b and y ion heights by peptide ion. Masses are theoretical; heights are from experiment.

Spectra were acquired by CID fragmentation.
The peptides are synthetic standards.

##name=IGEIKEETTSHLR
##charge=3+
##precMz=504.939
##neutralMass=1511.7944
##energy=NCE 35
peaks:
  171.1128   70 b_2
  175.1190   30 y_1
  213.1346   50 y_3++
  256.6506   60 y_4++
  288.2030   70 y_2
  300.1554   120 b_3
  307.1745   70 y_5++
  357.6983   150 y_6++
  400.2134   20 b_7++
  413.2395   100 b_4
  422.2196   60 y_7++
  425.2619   150 y_3
  450.7373   20 b_8++
  486.7409   70 y_8++
  512.2939   240 y_4
  541.3344   30 b_5
  550.7884   330 y_9++
  607.3304   230 y_10++
  613.3416   190 y_5
  669.8486   40 b_12++
  670.3770   60 b_6
  671.8517   410 y_11++
  700.3624   1000 y_12++
  714.3893   60 y_6
  799.4196   80 b_7
  843.4319   40 y_7
  900.4673   40 b_8
  972.4745   60 y_8
  1001.5150   10 b_9
//

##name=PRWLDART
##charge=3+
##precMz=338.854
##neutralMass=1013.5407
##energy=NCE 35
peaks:
  120.0655   102 y_1
  127.5842   34 b_2++
  220.6239   136 b_3++
  231.6190   68 y_4++
  254.1611   424 b_2
  276.1666   136 y_2
  277.1659   237 b_4++
  288.1610   34 y_5++
  334.6794   153 b_5++
  347.2037   627 y_3
  370.1979   51 b_6++
  381.2007   85 y_6++
  440.2405   203 b_3
  448.2485   271 b_7++
  459.2512   169 y_7++
  462.2307   1000 y_4
  553.3245   85 b_4
  575.3148   68 y_5
  668.3515   34 b_5
//

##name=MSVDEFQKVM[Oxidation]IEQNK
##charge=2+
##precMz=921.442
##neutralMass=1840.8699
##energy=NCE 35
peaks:
  389.2143   300 y_3
  433.1751   200 b_4
  503.2735   100 y_8++
  518.2569   600 y_4
  532.7577   200 b_9++
  562.2177   100 b_5
  567.3028   100 y_9++
  631.3409   600 y_5
  640.8370   200 y_10++
  662.8174   300 b_11++
  705.3583   500 y_11++
  709.2861   100 b_6
  762.8718   200 y_12++
  778.3763   700 y_6
  791.3680   500 b_13++
  812.4060   400 y_13++
  837.3447   300 b_7
  848.3895   300 b_14++
  855.9220   100 y_14++
  877.4448   1000 y_7
  965.4397   200 b_8
  1005.5397   400 y_8
  1064.5081   700 b_9
  1133.5983   300 y_9
  1211.5435   300 b_10
  1280.6667   300 y_10
  1324.6276   400 b_11
  1409.7094   100 y_11
  1453.6702   400 b_12
//

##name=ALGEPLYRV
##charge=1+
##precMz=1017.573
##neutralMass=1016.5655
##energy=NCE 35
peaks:
  437.2507   20 y_3
  581.3293   30 b_6
  647.3875   1000 y_5
  744.3926   50 b_7
  776.4301   10 y_6
  833.4516   30 y_7
  900.4938   170 b_8
  946.5356   10 y_8
//